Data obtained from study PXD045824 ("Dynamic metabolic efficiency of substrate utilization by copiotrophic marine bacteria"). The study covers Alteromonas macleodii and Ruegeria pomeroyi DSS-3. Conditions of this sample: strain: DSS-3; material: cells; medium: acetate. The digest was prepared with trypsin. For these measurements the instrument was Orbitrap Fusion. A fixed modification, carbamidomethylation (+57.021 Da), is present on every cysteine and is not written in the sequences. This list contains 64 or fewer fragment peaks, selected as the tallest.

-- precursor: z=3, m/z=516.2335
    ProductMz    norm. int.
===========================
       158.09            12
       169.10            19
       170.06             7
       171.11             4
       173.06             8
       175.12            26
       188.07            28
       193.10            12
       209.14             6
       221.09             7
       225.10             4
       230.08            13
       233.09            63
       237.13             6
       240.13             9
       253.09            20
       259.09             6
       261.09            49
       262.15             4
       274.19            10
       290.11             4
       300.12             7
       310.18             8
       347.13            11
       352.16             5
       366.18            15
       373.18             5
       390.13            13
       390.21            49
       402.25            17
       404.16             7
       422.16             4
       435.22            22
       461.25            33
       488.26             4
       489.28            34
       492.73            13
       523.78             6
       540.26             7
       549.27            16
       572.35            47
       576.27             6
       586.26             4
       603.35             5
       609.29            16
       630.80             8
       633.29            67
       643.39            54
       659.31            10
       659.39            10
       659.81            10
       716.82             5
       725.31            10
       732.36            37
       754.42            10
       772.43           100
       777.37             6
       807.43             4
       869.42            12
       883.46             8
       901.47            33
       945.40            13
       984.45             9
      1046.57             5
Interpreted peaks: y1 175.12, y2 262.15, y3 390.21, y4 461.25, y5 576.27, y6 633.29, y7 732.36, y8 869.42, y8++ 435.22, y9 984.45, y9++ 492.73, y10++ 549.27, y11++ 630.80, y12++ 659.31, y13++ 716.82, b3 230.08, y1-NH3 158.09, y3-NH3 373.18, y10-H2O++ 540.26, DHV internal 352.16, LDH internal 366.18, y12++ 13C 659.81
Putative peptide: GGDGYLDHVGDAQSR
Certainty: 0.99
PTMs: none | Formula: C63H95N21O25 | Precursor error: -1.4 ppm | Matched intensity: 35% | Bonds covered: 13 of 14 | Taxon: Ruegeria pomeroyi | Measured neutral mass: 1545.679 Da | Residues whose order the peaks leave open: none
Further peaks fit a co-eluting peptide: APEAAKPAAPAAPAAPAPSDYK/4 at m/z 516.27, with b2 169.10, y2 310.18, y5 609.29, y7 777.37, b9 807.43, b12 1046.57